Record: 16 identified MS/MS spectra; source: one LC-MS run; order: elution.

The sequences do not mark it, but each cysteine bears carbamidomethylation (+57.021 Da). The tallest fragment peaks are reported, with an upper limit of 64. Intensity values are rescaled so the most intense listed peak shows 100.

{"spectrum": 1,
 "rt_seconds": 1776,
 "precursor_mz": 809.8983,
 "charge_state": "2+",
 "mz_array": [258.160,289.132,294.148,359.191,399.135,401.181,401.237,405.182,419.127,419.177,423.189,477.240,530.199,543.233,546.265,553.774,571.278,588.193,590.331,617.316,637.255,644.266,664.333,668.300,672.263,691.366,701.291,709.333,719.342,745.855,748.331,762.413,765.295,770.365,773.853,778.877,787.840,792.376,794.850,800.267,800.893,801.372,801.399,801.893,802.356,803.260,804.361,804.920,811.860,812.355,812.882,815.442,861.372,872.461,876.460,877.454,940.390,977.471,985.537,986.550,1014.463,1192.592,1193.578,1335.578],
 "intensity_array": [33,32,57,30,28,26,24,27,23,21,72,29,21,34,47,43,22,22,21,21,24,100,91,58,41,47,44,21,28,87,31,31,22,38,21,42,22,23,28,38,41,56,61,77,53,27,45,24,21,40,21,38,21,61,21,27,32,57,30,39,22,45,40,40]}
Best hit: KCEESLGGLVNEQR
Confidence: near certain
Theoretical neutral mass: 1617.7781 Da | Precursor mass error: +2.5 ppm | Explained intensity: 22% | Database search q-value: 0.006
Identified fragments: 546.265: y4, 815.442: y7, 872.461: y8, 985.537: y9, 745.855: y13(2+), 289.132: b2, 804.361: b7, 861.372: b8, 530.199: b4-NH3, 800.893: prec-H2O(2+), 801.372: prec-NH3(2+), 801.399: prec-H2O(2+) 13C

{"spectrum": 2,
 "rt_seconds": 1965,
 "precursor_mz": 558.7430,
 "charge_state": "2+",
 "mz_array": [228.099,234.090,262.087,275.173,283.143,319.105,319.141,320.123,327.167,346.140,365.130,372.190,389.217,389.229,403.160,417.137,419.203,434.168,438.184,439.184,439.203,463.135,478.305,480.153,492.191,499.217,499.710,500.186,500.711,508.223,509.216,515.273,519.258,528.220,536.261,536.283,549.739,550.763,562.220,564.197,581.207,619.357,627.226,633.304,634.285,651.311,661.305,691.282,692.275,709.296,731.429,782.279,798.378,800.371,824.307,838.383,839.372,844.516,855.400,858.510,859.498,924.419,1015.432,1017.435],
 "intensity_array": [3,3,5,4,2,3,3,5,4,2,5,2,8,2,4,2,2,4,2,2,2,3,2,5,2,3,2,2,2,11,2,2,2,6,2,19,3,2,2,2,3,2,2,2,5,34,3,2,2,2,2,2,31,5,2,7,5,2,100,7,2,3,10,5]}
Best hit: TCGFDFNGAK
Confidence: near certain
Theoretical neutral mass: 1115.4706 Da | Precursor mass error: +0.8 ppm | Explained intensity: 74% | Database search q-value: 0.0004
Identified fragments: 275.173: y3, 389.217: y4, 536.283: y5, 651.311: y6, 798.378: y7, 855.400: y8, 1015.432: y9, 508.223: y9(2+), 262.087: b2, 319.105: b3, 581.207: b5, 372.190: y4-NH3, 519.258: y5-NH3, 633.304: y6-H2O, 634.285: y6-NH3, 838.383: y8-NH3, 419.203: y8-H2O(2+), 499.217: y9-H2O(2+), 499.710: y9-NH3(2+), 824.307: b7-H2O, 234.090: a2, 549.739: prec-H2O(2+), 319.141: int. FNG, 320.123: int. GFD, 365.130: int. CGF, 434.168: int. DFNG, 480.153: int. CGFD

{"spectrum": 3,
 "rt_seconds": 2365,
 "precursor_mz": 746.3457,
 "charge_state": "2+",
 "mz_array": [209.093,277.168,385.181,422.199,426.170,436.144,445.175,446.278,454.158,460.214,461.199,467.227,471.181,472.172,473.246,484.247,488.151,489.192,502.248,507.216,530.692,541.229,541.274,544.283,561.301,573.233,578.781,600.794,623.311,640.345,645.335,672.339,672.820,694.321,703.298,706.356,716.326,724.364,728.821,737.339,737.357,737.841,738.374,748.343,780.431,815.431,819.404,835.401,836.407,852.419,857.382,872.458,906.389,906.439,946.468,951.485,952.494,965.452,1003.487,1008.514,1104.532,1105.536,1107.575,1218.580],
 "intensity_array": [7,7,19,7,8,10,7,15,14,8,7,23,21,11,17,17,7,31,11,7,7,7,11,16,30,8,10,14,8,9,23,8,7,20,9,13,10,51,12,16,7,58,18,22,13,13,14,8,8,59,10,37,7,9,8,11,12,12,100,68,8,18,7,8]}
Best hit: SGENTPSFQAYYK
Confidence: near certain
Theoretical neutral mass: 1490.6678 Da | Precursor mass error: +6.1 ppm | Explained intensity: 34% | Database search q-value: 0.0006
Identified fragments: 473.246: y3, 544.283: y4, 672.339: y5, 819.404: y6, 906.439: y7, 1003.487: y8, 502.248: y8(2+), 1104.532: y9, 1218.580: y10, 489.192: b5, 600.794: y10-H2O(2+), 694.321: y12-NH3(2+), 471.181: b5-H2O, 472.172: b5-NH3, 461.199: a5, 737.339: prec-H2O(2+), 737.841: prec-NH3(2+)

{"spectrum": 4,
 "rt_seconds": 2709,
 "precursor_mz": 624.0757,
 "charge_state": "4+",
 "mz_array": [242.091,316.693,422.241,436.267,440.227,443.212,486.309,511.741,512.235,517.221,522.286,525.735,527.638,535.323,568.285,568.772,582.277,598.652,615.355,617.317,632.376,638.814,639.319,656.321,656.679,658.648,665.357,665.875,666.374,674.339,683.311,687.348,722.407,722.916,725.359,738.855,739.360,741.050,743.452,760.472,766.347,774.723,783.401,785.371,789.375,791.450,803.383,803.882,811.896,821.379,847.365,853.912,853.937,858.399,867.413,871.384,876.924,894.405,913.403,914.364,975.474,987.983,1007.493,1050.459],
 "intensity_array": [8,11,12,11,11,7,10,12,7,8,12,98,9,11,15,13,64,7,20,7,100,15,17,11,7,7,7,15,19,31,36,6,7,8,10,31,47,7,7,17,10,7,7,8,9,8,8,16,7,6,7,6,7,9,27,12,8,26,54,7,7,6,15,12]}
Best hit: DRPAQDTEHILAEEQKPLFQK
Confidence: near certain
Theoretical neutral mass: 2492.2660 Da | Precursor mass error: +3.1 ppm | Explained intensity: 72% | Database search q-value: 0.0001
Identified fragments: 422.241: y3, 535.323: y4, 632.376: y5, 316.693: y5(2+), 760.472: y6, 665.875: y11(2+), 722.407: y12(2+), 527.638: y13(3+), 440.227: b4, 568.285: b5, 683.311: b6, 913.403: b8, 1050.459: b9, 525.735: b9(2+), 582.277: b10(2+), 638.814: b11(2+), 674.339: b12(2+), 738.855: b13(2+), 803.383: b14(2+), 867.413: b15(2+), 615.355: y5-NH3, 743.452: y6-NH3, 766.347: b7-H2O, 517.221: b9-NH3(2+), 858.399: b15-H2O(2+), 443.212: int. LAEE, 486.309: int. KPLF, 639.319: b11(2+) 13C, 666.374: y11(2+) 13C, 739.360: b13(2+) 13C, 803.882: b14(2+) 13C

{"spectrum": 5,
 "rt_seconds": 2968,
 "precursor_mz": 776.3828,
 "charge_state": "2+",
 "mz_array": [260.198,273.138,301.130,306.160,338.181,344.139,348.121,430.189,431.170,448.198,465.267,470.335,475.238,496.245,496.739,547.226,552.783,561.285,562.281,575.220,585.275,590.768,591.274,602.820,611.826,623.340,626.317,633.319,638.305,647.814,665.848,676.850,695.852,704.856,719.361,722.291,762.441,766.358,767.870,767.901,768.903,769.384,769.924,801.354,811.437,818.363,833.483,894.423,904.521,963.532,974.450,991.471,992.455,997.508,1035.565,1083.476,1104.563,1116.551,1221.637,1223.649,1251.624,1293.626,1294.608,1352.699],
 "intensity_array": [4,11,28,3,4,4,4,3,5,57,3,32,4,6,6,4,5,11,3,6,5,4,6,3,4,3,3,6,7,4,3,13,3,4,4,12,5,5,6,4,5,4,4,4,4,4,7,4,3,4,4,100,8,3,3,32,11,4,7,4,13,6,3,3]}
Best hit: NWFIPQQYHYR
Confidence: near certain
Theoretical neutral mass: 1550.7419 Da | Precursor mass error: +5.9 ppm | Explained intensity: 53% | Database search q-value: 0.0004
Identified fragments: 338.181: y2, 475.238: y3, 638.305: y4, 766.358: y5, 894.423: y6, 991.471: y7, 496.245: y7(2+), 1104.563: y8, 552.783: y8(2+), 1251.624: y9, 626.317: y9(2+), 719.361: y10(2+), 301.130: b2, 448.198: b3, 561.285: b4, 974.450: y7-NH3, 430.189: b3-H2O, 431.170: b3-NH3, 273.138: a2, 767.870: prec-NH3(2+)

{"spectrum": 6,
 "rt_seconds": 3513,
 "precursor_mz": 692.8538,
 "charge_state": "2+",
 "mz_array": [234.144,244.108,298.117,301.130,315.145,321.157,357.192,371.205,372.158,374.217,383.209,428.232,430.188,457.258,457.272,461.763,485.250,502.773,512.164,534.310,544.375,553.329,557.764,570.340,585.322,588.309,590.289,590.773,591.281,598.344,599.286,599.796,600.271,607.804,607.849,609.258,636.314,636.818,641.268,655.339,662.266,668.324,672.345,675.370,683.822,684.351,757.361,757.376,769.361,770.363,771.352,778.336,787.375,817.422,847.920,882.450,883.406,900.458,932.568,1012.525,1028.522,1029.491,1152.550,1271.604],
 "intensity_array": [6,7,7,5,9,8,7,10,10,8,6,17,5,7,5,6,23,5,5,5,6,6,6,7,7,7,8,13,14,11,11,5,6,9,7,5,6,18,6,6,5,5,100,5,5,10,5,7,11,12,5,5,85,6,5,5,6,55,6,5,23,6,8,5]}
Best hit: LGWQIDPFGHSK
Confidence: near certain
Theoretical neutral mass: 1383.6935 Da | Precursor mass error: -0.4 ppm | Explained intensity: 59% | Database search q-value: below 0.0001
Identified fragments: 234.144: y2, 371.205: y3, 428.232: y4, 672.345: y6, 787.375: y7, 900.458: y8, 1028.522: y9, 607.804: y10(2+), 1271.604: y11, 636.314: y11(2+), 357.192: b3, 485.250: b4, 598.344: b5, 769.361: y7-H2O, 882.450: y8-H2O, 599.286: y10-NH3(2+), 457.258: a4, 570.340: a5, 684.351: prec-NH3(2+), 244.108: int. GW, 315.145: int. WQ

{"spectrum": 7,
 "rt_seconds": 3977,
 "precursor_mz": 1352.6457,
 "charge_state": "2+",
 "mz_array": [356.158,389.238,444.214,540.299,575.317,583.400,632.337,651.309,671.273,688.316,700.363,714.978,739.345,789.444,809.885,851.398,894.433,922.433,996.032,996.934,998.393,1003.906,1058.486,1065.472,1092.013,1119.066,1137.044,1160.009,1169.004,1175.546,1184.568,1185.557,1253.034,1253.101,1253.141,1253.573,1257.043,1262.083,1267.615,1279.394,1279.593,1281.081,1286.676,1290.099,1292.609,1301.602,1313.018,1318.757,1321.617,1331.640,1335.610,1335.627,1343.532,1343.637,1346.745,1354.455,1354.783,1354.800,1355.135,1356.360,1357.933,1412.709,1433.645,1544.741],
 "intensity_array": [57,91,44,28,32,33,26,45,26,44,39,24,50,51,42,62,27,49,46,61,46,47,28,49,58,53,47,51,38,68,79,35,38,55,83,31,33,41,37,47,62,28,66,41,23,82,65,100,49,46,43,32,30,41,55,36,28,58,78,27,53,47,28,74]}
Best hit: AEAHFDIHHYAGTVSYTATGWLEK
Confidence: very likely
Theoretical neutral mass: 2703.2718 Da | Precursor mass error: +1.9 ppm | Explained intensity: 15% | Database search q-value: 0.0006
Identified fragments: 389.238: y3, 575.317: y4, 632.337: y5, 1412.709: y13, 671.273: b6, 1058.486: b9, 1065.472: b20(2+), 1279.593: b23(2+), 809.885: b15-H2O(2+), 1343.637: prec-H2O(2+)

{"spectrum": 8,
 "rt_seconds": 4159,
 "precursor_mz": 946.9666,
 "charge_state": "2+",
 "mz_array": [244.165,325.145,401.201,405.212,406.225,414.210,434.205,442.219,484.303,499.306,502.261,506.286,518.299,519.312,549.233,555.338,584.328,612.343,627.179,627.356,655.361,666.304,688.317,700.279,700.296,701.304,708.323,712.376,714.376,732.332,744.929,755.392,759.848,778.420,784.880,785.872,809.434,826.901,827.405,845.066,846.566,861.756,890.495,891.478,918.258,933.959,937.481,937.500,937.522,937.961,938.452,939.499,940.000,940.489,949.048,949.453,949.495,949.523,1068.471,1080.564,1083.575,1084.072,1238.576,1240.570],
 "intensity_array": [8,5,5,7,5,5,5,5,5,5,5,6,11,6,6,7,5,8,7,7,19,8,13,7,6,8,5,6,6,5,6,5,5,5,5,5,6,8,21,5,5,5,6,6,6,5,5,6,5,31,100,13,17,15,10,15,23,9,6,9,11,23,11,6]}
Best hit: QLYLHGICLECLSMR
Confidence: very likely
Theoretical neutral mass: 1891.9107 Da | Precursor mass error: +4.2 ppm | Explained intensity: 36% | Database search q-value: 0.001
Identified fragments: 666.304: y5, 1068.471: y8, 1238.576: y10, 688.317: y11(2+), 405.212: b3, 518.299: b4, 655.361: b5, 712.376: b6, 1080.564: b9-H2O, 785.872: b13-NH3(2+), 937.961: prec-H2O(2+), 938.452: prec-NH3(2+)

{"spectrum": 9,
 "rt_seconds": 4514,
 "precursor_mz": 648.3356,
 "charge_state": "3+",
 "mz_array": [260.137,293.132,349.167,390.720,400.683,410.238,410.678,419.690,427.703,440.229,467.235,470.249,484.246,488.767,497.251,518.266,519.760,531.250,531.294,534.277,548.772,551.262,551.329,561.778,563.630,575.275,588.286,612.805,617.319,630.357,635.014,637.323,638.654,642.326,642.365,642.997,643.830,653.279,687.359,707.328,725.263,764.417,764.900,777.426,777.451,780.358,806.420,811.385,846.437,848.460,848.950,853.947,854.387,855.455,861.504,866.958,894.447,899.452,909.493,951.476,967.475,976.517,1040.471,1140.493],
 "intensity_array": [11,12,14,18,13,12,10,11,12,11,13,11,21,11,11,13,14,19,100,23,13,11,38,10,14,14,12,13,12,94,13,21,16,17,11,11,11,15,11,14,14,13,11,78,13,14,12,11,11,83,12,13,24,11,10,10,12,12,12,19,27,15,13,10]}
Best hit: WQTHPGFIQAFVENIR
Confidence: near certain
Theoretical neutral mass: 1941.9850 Da | Precursor mass error: +0.0 ppm | Explained intensity: 46% | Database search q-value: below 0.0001
Identified fragments: 531.294: y4, 630.357: y5, 777.426: y6, 848.460: y7, 976.517: y8, 488.767: y8(2+), 764.417: y13(2+), 707.328: b6, 854.387: b7, 427.703: b7(2+), 967.475: b8, 484.246: b8(2+), 687.359: y12-NH3(2+), 806.420: y14-NH3(2+), 575.275: b10-NH3(2+), 642.326: prec-H2O(3+)

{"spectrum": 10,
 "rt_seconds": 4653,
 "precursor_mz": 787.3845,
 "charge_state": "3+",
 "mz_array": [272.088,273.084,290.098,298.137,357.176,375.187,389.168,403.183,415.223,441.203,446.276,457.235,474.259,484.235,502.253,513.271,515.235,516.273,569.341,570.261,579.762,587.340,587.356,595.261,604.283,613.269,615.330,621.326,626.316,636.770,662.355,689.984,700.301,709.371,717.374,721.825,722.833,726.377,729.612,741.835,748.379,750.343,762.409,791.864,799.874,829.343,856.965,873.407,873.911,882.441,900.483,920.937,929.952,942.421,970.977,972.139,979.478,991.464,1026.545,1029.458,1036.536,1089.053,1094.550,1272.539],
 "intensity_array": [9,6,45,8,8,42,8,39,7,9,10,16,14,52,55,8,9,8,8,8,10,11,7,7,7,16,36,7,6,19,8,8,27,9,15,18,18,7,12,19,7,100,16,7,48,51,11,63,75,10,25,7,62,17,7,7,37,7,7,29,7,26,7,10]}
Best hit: SSDIVIFLGGIDQSVESEGHDR
Confidence: very likely
Theoretical neutral mass: 2359.1292 Da | Precursor mass error: +1.1 ppm | Explained intensity: 53% | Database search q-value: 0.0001
Identified fragments: 613.269: y5, 700.301: y6, 829.343: y7, 799.874: y15(2+), 873.407: y16(2+), 929.952: y17(2+), 979.478: y18(2+), 290.098: b3, 403.183: b4, 502.253: b5, 615.330: b6, 762.409: b7, 595.261: y5-H2O, 920.937: y17-H2O(2+), 970.977: y18-NH3(2+), 272.088: b3-H2O, 375.187: a4, 474.259: a5, 587.340: a6, 357.176: int. IDQ, 873.911: y16(2+) 13C

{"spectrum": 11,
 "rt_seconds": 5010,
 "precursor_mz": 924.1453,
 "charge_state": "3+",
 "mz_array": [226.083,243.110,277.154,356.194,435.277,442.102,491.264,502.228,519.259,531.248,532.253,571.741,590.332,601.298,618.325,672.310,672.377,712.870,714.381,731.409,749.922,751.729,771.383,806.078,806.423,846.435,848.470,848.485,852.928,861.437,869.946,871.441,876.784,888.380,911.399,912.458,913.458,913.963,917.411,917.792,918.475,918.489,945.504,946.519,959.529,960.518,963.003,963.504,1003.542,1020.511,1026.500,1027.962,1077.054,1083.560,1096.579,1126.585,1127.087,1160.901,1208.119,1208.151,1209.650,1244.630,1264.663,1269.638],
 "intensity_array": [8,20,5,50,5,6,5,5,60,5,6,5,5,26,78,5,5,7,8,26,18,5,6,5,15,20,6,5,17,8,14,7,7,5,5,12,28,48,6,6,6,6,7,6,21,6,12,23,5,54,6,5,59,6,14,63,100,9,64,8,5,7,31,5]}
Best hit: NQLYVIDVSQSVEQAHPNALEFLR
Confidence: near certain
Theoretical neutral mass: 2769.4086 Da | Precursor mass error: +2.0 ppm | Explained intensity: 79% | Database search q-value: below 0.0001
Identified fragments: 435.277: y3, 959.529: y8, 1096.579: y9, 712.870: y12(2+), 869.946: y15(2+), 913.458: y16(2+), 963.003: y17(2+), 1020.511: y18(2+), 1077.054: y19(2+), 1126.585: y20(2+), 1208.119: y21(2+), 1264.663: y22(2+), 243.110: b2, 356.194: b3, 519.259: b4, 618.325: b5, 731.409: b6, 846.435: b7, 945.504: b8, 861.437: y15-NH3(2+), 226.083: b2-NH3, 502.228: b4-NH3, 601.298: b5-NH3, 714.381: b6-NH3, 491.264: a4, 590.332: a5, 918.475: prec-NH3(3+), 277.154: int. LY, 913.963: y16(2+) 13C, 963.504: y17(2+) 13C, 1127.087: y20(2+) 13C

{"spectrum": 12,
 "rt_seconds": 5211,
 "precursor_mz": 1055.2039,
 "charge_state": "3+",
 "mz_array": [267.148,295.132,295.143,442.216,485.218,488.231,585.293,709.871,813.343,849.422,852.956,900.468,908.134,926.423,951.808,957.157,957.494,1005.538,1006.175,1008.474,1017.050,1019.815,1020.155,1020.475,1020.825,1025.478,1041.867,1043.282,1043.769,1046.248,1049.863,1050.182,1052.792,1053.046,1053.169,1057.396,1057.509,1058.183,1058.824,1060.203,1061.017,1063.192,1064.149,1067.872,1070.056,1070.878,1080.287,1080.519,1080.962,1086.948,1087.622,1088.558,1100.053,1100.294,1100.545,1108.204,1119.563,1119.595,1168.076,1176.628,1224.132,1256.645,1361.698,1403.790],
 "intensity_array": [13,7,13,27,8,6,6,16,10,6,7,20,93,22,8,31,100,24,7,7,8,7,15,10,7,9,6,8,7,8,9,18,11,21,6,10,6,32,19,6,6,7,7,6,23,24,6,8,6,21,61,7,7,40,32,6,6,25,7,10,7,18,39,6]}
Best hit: FFFPNCIVEPIPVGQPAKDYLEQNVNK
Confidence: very likely
Theoretical neutral mass: 3162.5848 Da | Precursor mass error: +1.6 ppm | Explained intensity: 47% | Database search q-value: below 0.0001
Identified fragments: 709.871: y12(2+), 900.468: y16(2+), 1005.538: y18(2+), 1070.056: y19(2+), 1119.595: y20(2+), 1361.698: y24(2+), 908.134: y24(3+), 957.157: y25(3+), 1006.175: y26(3+), 295.143: b2, 442.216: b3, 813.343: b6, 926.423: b7, 1025.478: b8, 585.293: y5-NH3, 1008.474: b8-NH3, 267.148: a2, 485.218: int. PNCI, 957.494: y25(3+) 13C

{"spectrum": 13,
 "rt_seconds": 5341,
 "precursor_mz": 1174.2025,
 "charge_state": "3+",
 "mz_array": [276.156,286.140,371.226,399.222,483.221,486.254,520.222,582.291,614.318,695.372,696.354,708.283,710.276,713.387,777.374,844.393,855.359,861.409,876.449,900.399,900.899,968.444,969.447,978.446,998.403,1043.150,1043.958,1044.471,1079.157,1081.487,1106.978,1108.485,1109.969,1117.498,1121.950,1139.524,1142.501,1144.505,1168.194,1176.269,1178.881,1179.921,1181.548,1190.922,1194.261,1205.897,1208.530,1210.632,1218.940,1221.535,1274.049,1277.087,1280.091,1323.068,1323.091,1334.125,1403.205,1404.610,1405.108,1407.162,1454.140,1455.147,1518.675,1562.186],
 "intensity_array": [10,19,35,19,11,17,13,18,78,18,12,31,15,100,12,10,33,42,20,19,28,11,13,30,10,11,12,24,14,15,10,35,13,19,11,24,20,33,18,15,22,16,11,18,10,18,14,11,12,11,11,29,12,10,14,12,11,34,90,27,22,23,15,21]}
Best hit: VADISQVYTQEAEMRPLGCCMILFGMDEEK
Confidence: near certain
Theoretical neutral mass: 3519.5853 Da | Precursor mass error: +0.1 ppm | Explained intensity: 64% | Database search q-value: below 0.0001
Identified fragments: 276.156: y2, 520.222: y4, 708.283: y6, 855.359: y7, 968.444: y8, 900.399: y15(2+), 978.446: y16(2+), 1043.958: y17(2+), 1108.485: y18(2+), 1208.530: y20(2+), 1323.091: y22(2+), 1404.610: y23(2+), 1454.140: y24(2+), 1079.157: y27(3+), 1117.498: y28(3+), 286.140: b3, 399.222: b4, 486.254: b5, 614.318: b6, 713.387: b7, 876.449: b8, 861.409: b15(2+), 1277.087: b22(2+), 1407.162: b24(2+), 969.447: y16-H2O(2+), 695.372: b7-H2O, 696.354: b7-NH3, 371.226: a4, 1168.194: prec-H2O(3+), 900.899: y15(2+) 13C, 1405.108: y23(2+) 13C

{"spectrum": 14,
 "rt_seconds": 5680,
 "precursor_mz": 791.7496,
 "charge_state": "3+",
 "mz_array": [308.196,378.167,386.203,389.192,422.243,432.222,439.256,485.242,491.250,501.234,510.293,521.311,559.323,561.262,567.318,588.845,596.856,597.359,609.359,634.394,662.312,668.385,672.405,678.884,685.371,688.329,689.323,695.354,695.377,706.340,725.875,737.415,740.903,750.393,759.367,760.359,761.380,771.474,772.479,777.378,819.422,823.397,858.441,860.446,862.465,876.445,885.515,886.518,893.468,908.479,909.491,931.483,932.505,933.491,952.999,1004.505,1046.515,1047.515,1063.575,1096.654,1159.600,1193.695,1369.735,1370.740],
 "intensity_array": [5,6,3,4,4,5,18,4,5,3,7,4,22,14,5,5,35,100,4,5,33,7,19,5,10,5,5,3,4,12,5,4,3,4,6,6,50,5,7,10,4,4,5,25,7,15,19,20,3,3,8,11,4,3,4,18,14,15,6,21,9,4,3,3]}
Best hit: FTELSQAVQPLLDAVVTEDAAR
Confidence: near certain
Theoretical neutral mass: 2372.2224 Da | Precursor mass error: +1.9 ppm | Explained intensity: 46% | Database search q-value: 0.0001
Identified fragments: 432.222: y4, 561.262: y5, 662.312: y6, 761.380: y7, 860.446: y8, 931.483: y9, 1046.515: y10, 1159.600: y11, 1369.735: y13, 685.371: y13(2+), 378.167: b3, 491.250: b4, 706.340: b6, 777.378: b7, 876.445: b8, 1004.505: b9, 933.491: y18-NH3(2+), 688.329: b6-H2O, 689.323: b6-NH3, 759.367: b7-H2O, 760.359: b7-NH3, 858.441: b8-H2O, 386.203: int. SQAV, 439.256: int. PLLD, 510.293: int. PLLDA, 609.359: int. PLLDAV, 1047.515: y10 13C, 1370.740: y13 13C

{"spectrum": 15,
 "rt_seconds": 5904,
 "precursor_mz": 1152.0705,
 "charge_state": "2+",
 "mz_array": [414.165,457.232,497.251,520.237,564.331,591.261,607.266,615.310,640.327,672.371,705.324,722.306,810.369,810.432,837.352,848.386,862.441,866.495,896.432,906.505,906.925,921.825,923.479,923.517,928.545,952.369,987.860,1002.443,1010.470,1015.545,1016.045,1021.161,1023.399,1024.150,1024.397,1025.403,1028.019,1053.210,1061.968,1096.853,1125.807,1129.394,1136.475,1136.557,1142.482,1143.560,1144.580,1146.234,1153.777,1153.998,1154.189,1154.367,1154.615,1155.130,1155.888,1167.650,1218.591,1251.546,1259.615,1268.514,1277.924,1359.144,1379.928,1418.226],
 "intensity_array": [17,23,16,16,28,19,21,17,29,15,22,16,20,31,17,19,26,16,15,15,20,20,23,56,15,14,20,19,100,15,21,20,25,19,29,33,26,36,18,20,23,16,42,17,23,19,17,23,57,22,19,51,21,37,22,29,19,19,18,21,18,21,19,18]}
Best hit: LGIPDSNIILMLADDMACNAR
Confidence: very likely
Theoretical neutral mass: 2302.1120 Da | Precursor mass error: +6.3 ppm | Explained intensity: 31% | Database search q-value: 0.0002
Identified fragments: 520.237: y4, 591.261: y5, 722.306: y6, 952.369: y8, 1023.399: y9, 1136.475: y10, 1010.470: y18(2+), 810.432: b8, 923.517: b9, 1167.650: b11, 906.505: b9-NH3, 1143.560: prec-NH3(2+), 640.327: int. PDSNII, 1024.397: y9 13C, 1025.403: y9 13C2

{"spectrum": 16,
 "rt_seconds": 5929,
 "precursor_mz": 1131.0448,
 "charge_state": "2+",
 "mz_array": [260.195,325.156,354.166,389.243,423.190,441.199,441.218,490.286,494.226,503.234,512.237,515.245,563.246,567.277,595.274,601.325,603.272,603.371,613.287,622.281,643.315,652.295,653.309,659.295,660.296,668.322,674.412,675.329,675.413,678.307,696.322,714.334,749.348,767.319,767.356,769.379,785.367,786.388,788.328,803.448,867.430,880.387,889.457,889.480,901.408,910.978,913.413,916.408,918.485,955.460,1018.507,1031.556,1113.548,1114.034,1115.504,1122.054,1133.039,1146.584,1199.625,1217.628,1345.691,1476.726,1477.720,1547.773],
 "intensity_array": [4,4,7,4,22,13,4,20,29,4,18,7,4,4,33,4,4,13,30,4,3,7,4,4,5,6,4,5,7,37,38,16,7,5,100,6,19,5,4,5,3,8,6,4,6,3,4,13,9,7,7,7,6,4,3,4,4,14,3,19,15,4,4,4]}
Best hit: (pyro)-QLESATTAMQADLDEALTELK
Confidence: near certain
Theoretical neutral mass: 2260.0781 Da | Precursor mass error: -1.3 ppm | Explained intensity: 70% | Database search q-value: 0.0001 | Protein match: Myosin tail domain-containing protein (XAT740_LOCUS62193, A0A816HIK0)
Identified fragments: 260.195: y2, 389.243: y3, 490.286: y4, 603.371: y5, 674.412: y6, 803.448: y7, 918.485: y8, 1031.556: y9, 1146.584: y10, 1217.628: y11, 1345.691: y12, 1476.726: y13, 1547.773: y14, 354.166: b3, 441.199: b4, 512.237: b5, 613.287: b6, 714.334: b7, 785.367: b8, 916.408: b9, 1115.504: b11, 1199.625: y11-H2O, 423.190: b4-H2O, 494.226: b5-H2O, 595.274: b6-H2O, 696.322: b7-H2O, 767.356: b8-H2O, 1122.054: prec-H2O(2+), 1477.720: y13 13C

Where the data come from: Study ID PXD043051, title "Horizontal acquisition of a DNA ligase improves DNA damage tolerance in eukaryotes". Organism(s): Adineta vaga. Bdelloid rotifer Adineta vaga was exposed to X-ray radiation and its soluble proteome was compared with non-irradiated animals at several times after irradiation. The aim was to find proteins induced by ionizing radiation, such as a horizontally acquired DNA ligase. Sample conditions: material: whole animal soluble protein extract. Protease for the digest: trypsin. Mass spectrometer used: timsTOF Pro.